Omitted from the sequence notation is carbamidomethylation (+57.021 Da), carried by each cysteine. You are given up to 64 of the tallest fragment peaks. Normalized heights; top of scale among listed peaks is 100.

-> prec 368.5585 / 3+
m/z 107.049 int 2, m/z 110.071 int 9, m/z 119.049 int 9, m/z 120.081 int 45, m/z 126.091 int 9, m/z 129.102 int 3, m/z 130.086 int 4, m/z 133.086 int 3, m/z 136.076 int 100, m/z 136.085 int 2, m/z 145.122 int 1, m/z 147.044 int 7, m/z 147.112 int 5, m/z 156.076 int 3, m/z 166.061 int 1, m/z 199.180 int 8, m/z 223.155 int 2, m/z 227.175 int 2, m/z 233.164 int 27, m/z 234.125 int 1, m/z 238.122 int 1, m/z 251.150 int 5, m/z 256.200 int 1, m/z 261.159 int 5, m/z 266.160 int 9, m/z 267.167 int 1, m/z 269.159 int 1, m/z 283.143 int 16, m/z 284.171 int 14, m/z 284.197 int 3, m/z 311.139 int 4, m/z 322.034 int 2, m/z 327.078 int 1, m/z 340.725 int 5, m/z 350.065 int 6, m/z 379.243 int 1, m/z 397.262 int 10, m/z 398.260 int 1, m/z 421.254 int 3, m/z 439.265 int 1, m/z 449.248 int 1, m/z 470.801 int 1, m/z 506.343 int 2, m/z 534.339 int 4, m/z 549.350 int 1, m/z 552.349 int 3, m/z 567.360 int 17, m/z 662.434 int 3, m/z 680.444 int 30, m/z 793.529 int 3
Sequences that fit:
#1 YFILK[+42.0106]IHK (prob. 99%)
PTMs: acetylation on K5; Theoretical neutral mass: 1102.6539 Da; Error: -0.2 ppm; Intensity explained: 84%; Bond coverage: 6 of 7; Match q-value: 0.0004; Protein: Cell shape-determining protein MreB (mreB, Q9L1G6); Residues: 88-95; Measured neutral mass: 1102.654 Da
Peak annotations: 147.112 y1+, 284.171 y2+, 567.360 y4+, 680.444 y5+, 340.725 y5++, 793.529 y6+, 470.801 y7++, 311.139 b2+, 129.102 y1-H2O+, 130.086 y1-NH3+, 266.160 y2-H2O+, 379.243 y3-H2O+, 549.350 y4-H2O+, 283.143 a2+, 199.180 internal-IL-CO, 223.155 internal-IH-CO, 227.175 internal-IL, 233.164 internal-FI-CO, 251.150 internal-IH, 256.200 internal-LK[+42.0106]-CO, 261.159 internal-FI, 284.197 internal-LK[+42.0106], 421.254 internal-K[+42.0106]IH, 534.339 internal-LK[+42.0106]IH, 110.071 imm. H, 120.081 imm. F, 126.091 imm. K(ac)-NH3, 136.076 imm. Y

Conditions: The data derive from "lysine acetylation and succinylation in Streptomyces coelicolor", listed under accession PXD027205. The sample was prepared from Streptomyces coelicolor. Conditions of this sample: strain: M145; material: mycelium cells; medium: TSB with 50 mM glucose; time: log phase, 2 days. Proteolysis: trypsin. Instrument used: Q Exactive HF-X. Fragmentation used: HCD.